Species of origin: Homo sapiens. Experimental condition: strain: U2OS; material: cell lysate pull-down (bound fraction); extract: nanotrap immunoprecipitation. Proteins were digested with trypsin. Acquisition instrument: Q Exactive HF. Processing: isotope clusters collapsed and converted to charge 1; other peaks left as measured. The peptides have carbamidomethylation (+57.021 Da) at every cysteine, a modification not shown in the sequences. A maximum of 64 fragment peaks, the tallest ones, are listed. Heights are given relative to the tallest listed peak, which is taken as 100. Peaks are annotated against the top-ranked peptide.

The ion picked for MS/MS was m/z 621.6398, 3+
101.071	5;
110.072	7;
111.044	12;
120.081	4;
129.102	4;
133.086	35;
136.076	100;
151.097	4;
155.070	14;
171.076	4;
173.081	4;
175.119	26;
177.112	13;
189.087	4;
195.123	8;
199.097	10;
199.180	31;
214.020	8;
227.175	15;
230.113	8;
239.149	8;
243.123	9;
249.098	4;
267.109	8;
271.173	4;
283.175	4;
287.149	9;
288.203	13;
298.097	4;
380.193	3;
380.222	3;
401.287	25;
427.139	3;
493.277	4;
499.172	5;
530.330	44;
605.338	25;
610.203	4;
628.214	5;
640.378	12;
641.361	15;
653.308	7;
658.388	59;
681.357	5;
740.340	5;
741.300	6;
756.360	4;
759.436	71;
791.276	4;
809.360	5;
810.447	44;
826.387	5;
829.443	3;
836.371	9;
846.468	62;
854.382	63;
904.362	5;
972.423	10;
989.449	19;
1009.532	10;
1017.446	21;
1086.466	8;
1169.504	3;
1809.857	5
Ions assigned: 175.12 is y1 | 288.20 is y2 | 401.29 is y3 | 530.33 is y4 | 658.39 is y5 | 759.44 is y6 | 380.22 is y6^2 | 846.47 is y7 | 1009.53 is y8 | 227.18 is b2 | 493.28 is b4 | 653.31 is b5 | 740.34 is b6 | 854.38 is b7 | 1017.45 is b8 | 640.38 is y5-H2O | 641.36 is y5-NH3 | 829.44 is y7-NH3 | 836.37 is b7-H2O | 1086.47 is b9-H2O | 199.18 is a2 | 826.39 is a7 | 989.45 is a8 | 171.08 is int ST-H2O | 189.09 is int ST | 230.11 is int TQ | 267.11 is int Q(+0.98)H | 298.10 is int HC | 380.19 is int IQ(+0.98)H | 427.14 is int Q(+0.98)HC | 499.17 is int HCSN | 101.07 is imm Q | 110.07 is imm H | 136.08 is imm Y
Peptide: IIQ(+0.98)HCSNYSTQELLR, firm, 98%
Modified residues: deamidation on Q3 | Chemical formula: C79H127N23O27S | Monoisotopic mass: 1861.8992 Da | Error: -0.9 ppm | Matched intensity: 71% | Backbone bonds with an ion: 12 of 14 | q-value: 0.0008 | Observed mass: 1861.898 Da | Residues whose order the peaks leave open: Q3-H4